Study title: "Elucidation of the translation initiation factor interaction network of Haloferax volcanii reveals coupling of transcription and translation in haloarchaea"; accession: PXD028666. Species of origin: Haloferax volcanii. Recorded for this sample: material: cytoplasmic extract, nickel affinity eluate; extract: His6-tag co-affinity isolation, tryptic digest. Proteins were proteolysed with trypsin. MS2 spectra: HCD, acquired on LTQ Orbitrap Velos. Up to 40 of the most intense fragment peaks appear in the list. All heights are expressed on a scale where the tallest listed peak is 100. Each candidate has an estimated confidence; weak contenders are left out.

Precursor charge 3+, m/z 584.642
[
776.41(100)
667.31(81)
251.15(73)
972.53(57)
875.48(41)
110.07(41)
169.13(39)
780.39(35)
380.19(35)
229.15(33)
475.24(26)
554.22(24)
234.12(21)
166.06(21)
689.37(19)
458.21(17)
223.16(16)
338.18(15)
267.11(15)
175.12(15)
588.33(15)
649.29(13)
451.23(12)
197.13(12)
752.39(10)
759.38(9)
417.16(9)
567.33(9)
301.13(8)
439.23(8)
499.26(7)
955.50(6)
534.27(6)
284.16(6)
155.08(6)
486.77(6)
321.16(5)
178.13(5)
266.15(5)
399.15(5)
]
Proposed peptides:
  LHEATDIPVSTIHYR (prob. 0.99)
Monoisotopic mass: 1750.9002 Da
Share of listed intensity explained: 85%
Taxon: Haloferax volcanii
Stretches of unproven order: L1-H2, T5-D6
Ion assignments: 110.07 = Imm-H | 169.13 = PV-CO internal | 175.12 = y(1) | 197.13 = PV internal | 223.16 = a(2) | 251.15 = b(2) | 266.15 = PVS-H2O internal | 267.11 = HE internal | 284.16 = PVS internal | 301.13 = HY internal | 321.16 = y(2)-NH3 | 338.18 = y(2) | 380.19 = b(3) | 417.16 = EATD internal | 439.23 = STIH internal | 451.23 = b(4) | 458.21 = y(3)-NH3 | 475.24 = y(3) | 486.77 = y(8)²⁺ | 534.27 = b(5)-H2O | 588.33 = y(4) | 649.29 = b(6)-H2O | 667.31 = b(6) | 689.37 = y(5) | 752.39 = a(7) | 759.38 = y(6)-NH3 | 776.41 = y(6) | 780.39 = b(7) | 875.48 = y(7) | 955.50 = y(8)-NH3 | 972.53 = y(8)